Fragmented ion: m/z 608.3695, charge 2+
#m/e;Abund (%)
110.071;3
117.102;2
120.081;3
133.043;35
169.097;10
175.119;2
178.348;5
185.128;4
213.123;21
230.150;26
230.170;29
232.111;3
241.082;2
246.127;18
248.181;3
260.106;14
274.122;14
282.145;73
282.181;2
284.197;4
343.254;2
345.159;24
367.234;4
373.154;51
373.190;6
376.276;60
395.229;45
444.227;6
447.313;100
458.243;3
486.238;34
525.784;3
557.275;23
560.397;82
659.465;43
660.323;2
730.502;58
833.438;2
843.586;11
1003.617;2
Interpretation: [Acetyl]-AVC[Carbamidomethyl]IAVIAK[TMT6plex] 0.99
Mods: acetylation on the N-terminus, carbamidomethylation on C3 and a TMT 6/10/11-plex tag on K9; Formula: C52[13C]4H99N12[15N]O14S; Mass error: -1.3 ppm; Explained intensity: 77%; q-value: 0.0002
Labelled peaks: y2 447.31, y3 560.40, y1 376.28, y5 730.50, b3 373.15, y4 659.47, imm(C(cam)) 133.04, b4 486.24, whole tag 230.17, a3 345.16, b5 557.28, b2 213.12, internal C[Carbamidomethyl]I-CO 246.13, internal VC[Carbamidomethyl] 260.11, internal C[Carbamidomethyl]I 274.12, y6 843.59, internal VC[Carbamidomethyl]IA 444.23, internal VC[Carbamidomethyl]I 373.19, internal IAV 284.20, a2 185.13, a4 458.24, internal VC[Carbamidomethyl]-CO 232.11, y7 1003.62

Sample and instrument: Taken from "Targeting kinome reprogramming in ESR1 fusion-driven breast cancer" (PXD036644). Organisms in this study: Homo sapiens and Mus musculus. Peptides were produced with trypsin as the protease. Instrument used: LTQ Orbitrap. Fragmentation used: HCD.